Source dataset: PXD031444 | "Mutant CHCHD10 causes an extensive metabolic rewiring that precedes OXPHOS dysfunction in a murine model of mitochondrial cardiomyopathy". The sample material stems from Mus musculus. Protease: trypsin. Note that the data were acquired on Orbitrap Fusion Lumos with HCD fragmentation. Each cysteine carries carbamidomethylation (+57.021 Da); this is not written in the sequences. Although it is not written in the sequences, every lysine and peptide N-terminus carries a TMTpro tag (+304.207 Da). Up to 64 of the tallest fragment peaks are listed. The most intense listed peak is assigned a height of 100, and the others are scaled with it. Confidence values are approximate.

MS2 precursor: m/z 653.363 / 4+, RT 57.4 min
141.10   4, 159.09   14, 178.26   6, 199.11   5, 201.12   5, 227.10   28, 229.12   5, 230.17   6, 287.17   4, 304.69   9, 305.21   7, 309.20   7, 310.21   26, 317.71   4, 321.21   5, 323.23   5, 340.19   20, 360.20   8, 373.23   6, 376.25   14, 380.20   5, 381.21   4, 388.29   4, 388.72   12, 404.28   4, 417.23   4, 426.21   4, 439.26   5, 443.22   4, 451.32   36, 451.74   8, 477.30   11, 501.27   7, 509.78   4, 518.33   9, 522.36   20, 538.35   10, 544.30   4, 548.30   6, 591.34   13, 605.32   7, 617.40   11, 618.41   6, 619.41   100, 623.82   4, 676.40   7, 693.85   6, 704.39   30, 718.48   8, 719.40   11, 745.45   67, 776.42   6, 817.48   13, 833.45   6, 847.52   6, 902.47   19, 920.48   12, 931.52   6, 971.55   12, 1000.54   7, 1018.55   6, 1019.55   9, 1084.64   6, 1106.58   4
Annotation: 201.12 = internal SL, 229.12 = internal EV, 305.21 = tag ion, 310.21 = y3 2+, 376.25 = b1, 451.32 = y1, 477.30 = b2, 522.36 = y2, 591.34 = b3, 619.41 = y3, 718.48 = y4, 719.40 = b4, 776.42 = b5, 833.45 = b6, 847.52 = y5, 902.47 = b7-H2O, 920.48 = b7, 1019.55 = b8, 1106.58 = b9
Possible peptides:
1. ATNQGGSVSGTASLEVEVPAK (high)
PTMs: only the fixed ones | Calculated mass: 2609.4158 Da | Bond coverage: 14 of 20 | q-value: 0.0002 | From protein: Titin (Ttn, A2ASS6) | Position in protein: 32793-32813